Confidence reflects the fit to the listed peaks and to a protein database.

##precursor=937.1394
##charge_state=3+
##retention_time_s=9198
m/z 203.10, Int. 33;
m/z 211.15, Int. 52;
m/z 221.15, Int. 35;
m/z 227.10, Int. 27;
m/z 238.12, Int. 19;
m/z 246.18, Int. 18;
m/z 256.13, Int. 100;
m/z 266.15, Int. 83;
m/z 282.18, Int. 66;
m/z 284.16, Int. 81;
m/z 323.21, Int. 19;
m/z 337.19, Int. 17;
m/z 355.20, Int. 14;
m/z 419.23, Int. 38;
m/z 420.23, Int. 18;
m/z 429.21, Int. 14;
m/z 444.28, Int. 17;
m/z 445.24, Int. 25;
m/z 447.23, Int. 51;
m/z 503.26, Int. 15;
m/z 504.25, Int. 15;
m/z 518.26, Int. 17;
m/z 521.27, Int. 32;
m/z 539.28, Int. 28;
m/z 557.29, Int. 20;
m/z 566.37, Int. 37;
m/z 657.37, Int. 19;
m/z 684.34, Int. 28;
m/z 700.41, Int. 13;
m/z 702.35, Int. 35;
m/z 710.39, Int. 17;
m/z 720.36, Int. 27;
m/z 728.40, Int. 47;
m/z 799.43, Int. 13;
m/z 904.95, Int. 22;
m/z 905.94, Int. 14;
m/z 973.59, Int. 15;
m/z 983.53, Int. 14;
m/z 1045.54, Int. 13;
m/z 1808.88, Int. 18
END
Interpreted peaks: y2 +VK at 246.18, y18 at 1808.88, y18²⁺ at 904.95, y21²⁺ +PLA at 1045.54, b2 +TT at 203.10, b6 at 557.29, b7 +Y at 720.36, b3-H2O at 256.13, b6-H2O at 539.28, b7-H2O at 702.35, b10-H2O at 983.53, int. PSV-H2O at 266.15, int. PLA at 282.18, int. PSV at 284.16, int. APSV at 355.20, int. YPLA at 445.24, int. PSVY at 447.23
Best candidate: TTAPSVYPLAP[Oxidation]VC[Carbamidomethyl]GGTTGSSVTLGC[Carbamidomethyl]LVK (0.30); something unlisted (0.70)

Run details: Enzyme: trypsin. Note that the data were acquired on Q Exactive HF with HCD fragmentation.